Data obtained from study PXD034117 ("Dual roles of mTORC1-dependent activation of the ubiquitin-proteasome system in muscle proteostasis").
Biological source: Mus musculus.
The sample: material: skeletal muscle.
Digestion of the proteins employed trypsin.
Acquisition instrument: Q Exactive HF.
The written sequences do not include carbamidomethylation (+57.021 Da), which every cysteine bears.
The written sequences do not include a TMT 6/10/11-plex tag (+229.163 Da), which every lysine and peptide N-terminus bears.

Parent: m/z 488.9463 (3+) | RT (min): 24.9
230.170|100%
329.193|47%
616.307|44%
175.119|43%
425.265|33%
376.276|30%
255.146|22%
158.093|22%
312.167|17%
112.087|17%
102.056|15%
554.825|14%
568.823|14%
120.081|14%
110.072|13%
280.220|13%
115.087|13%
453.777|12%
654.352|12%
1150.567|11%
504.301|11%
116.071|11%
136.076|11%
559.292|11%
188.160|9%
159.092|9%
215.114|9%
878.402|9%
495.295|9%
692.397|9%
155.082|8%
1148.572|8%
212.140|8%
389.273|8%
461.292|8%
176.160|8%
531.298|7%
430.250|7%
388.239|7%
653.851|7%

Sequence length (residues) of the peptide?
Residues: 9.

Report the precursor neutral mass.
1463.817 Da, found by subtracting 1.00728 from the m/z and multiplying the difference by 3.

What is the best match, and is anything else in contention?
KFDGTEGPR (very strong)

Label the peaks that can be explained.
cleaved tag = 230.170, y3 = 329.193, y6 = 616.307, y1 = 175.119, b3 2+ = 425.265, y2-NH3 = 255.146, y1-NH3 = 158.093, y3-NH3 = 312.167, immonium R-NH3 = 112.087, immonium E = 102.056, b6 2+ = 568.823, immonium F = 120.081, b4 2+ = 453.777, b5 2+ = 504.301, y8 = 878.402, b5-H2O 2+ = 495.295, internal GP = 155.082

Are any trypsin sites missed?
Missed cleavage count: 1; located after K1.

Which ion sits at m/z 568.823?
The peak at m/z 568.823 belongs to b6 2+, i.e. the first 6 residues (KFDGTE), charge 2+.

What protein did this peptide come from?
La-related protein 1 (Larp1, Q6ZQ58), residues 342 to 350.

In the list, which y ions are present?
y1, y3, y6 and y8.